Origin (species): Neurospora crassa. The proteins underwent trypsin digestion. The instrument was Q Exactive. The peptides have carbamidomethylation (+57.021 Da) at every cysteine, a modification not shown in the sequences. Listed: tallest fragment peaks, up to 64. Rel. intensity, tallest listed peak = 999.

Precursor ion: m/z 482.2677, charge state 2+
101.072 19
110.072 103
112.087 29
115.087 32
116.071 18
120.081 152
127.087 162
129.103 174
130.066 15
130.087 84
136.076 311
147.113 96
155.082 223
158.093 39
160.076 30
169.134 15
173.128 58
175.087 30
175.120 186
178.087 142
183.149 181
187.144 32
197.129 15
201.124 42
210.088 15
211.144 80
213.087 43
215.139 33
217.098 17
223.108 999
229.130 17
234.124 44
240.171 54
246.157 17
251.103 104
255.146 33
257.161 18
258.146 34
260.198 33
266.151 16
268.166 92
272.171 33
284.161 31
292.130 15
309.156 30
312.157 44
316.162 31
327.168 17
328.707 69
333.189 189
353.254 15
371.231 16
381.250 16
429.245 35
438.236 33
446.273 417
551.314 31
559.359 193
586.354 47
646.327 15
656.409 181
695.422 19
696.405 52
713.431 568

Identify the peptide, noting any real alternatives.
SYGPILSAR, almost certain

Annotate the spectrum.
ion	m/z
R-NH3 immonium	112.087
internal GP-CO	127.087
Y immonium	136.076
internal GP	155.082
y1-NH3	158.093
internal LS-CO	173.128
y1	175.120
internal PI-CO	183.149
internal LS	201.124
internal PI	211.144
a2	223.108
y2-NH3	229.130
y2	246.157
b2	251.103
internal GPI	268.166
y3-NH3	316.162
y6 2+	328.707
y3	333.189
internal GPIL	381.250
y4-NH3	429.245
y4	446.273
y5	559.359
y6	656.409
y7-H2O	695.422
y7-NH3	696.405
y7	713.431

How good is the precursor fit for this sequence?
A theoretical m/z of 482.2665 puts the error at +2.4 ppm.

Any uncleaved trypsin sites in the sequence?
No site was missed.

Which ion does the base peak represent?
Ion: a2. m/z: 223.108. Corresponds to the first 2 residues (SY), charge 1+, minus CO.

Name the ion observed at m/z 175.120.
That peak, m/z 175.120, is y1: the last residue (R), charge 1+.